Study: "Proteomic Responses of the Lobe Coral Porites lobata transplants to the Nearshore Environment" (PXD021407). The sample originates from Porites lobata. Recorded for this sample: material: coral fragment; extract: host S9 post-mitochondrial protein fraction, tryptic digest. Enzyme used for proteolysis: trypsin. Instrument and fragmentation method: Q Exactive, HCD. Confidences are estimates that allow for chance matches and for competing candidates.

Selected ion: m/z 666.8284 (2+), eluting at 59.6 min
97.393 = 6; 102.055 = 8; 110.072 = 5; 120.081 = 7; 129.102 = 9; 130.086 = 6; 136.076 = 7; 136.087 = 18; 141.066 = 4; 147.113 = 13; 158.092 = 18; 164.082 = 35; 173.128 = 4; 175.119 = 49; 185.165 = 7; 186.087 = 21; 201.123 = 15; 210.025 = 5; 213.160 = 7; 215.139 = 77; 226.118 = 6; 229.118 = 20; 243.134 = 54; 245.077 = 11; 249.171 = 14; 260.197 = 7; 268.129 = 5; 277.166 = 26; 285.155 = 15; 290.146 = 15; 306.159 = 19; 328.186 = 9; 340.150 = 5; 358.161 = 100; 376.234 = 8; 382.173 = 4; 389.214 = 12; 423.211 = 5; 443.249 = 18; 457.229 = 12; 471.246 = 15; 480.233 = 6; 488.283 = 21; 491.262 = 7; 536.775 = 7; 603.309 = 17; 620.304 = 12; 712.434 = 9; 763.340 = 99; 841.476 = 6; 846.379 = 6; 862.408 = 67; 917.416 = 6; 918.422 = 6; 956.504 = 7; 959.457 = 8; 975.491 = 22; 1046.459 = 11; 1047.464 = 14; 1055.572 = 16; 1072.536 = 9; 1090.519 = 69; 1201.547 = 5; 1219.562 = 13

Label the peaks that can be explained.
102.06 imm. E | 158.09 y1-NH3+ | 175.12 y1+ | 185.17 internal LV-CO | 201.12 internal DL-CO | 213.16 internal LV | 215.14 a2+ | 229.12 internal DL | 243.13 b2+ | 245.08 internal ED | 290.15 y2+ | 328.19 internal DLV | 340.15 b3-H2O+ | 358.16 b3+ | 382.17 y6++ | 389.21 y3+ | 443.25 a4+ | 457.23 internal EDLV | 471.25 b4+ | 488.28 y4+ | 603.31 y5+ | 763.34 y6+ | 862.41 y7+ | 975.49 y8+ | 1090.52 y9+ | 1201.55 y10-H2O+ | 1219.56 y10+

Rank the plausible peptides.
IEDLVC[+57.0215]DVVDR
Confidence: 0.99

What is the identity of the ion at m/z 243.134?
Ion: b2+. m/z: 243.134. Corresponds to the first 2 residues (IE), charge 1+.

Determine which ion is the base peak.
At m/z 358.161: b3+, corresponding to the first 3 residues (IED), charge 1+.